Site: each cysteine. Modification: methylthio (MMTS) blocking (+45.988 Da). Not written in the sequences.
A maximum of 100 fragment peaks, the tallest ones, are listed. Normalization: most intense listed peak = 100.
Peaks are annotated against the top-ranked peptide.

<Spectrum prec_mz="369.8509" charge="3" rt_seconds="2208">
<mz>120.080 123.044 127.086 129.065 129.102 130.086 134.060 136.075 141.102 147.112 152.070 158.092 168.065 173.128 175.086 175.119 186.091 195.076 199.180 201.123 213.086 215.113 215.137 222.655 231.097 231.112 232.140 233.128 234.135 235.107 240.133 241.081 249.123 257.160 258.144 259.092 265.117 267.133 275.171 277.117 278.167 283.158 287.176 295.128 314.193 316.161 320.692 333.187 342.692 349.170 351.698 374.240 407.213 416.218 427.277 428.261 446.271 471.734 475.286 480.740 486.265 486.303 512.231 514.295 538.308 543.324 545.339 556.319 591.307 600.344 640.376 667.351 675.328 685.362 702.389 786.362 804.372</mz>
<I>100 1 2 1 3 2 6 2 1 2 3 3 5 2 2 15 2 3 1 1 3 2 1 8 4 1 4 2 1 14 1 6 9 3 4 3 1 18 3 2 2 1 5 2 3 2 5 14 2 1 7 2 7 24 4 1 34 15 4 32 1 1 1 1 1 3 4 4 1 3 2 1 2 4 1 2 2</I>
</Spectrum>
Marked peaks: 175.119 y1 +R, 222.655 y3^2 +LR, 287.176 y4^2 +E, 702.389 y5 +E, 351.698 y5^2, 416.218 y6^2 +E, 480.740 y7^2 +E, 277.117 b2 +FE, 158.092 y1-17, 314.193 y2-17, 427.277 y3-17, 556.319 y4-17, 685.362 y5-17, 342.692 y5-18^2, 407.213 y6-18^2, 471.734 y7-18^2, 249.123 a2, 231.097 int(EE-28), 241.081 int(EE-18), 259.092 int(EE), 120.080 Imm-F
Assignment: FEEEELRR (99%)
Modifications: none; Chemical formula: C47H74N14O17; Precursor mass error: -4.3 ppm; Explained intensity: 57%; Bonds covered: 6 of 7; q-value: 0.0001; Precursor neutral mass: 1106.531 Da; Order not shown by the fragments: L6-R7

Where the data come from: Organism: Marchantia polymorpha. Digestion enzyme: trypsin. For these measurements the instrument was Orbitrap Exploris 480 and fragmentation was done by HCD.